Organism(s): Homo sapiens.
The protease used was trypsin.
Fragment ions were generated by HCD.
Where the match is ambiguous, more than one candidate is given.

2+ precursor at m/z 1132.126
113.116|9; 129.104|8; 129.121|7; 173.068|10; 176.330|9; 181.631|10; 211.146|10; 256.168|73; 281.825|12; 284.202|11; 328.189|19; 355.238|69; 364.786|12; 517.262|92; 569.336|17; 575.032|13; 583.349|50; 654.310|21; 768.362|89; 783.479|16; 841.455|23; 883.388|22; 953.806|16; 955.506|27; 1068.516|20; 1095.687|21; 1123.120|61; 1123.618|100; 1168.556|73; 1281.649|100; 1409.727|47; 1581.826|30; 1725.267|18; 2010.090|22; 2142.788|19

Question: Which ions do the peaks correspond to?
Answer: 1123.618 (prec-NH3^2+), 1281.649 (y11), 517.262 (y4), 768.362 (y6), 1168.556 (y10), 256.168 (b3), 355.238 (b4), 1123.120 (prec-H2O^2+), 583.349 (b6), 1409.727 (y12), 1581.826 (y14), 883.388 (y7), 1095.687 (b11), 654.310 (y5), 328.189 (int VID), 783.479 (b8)

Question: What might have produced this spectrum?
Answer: AALVIDVTAKLTAIDNHPMNR 99%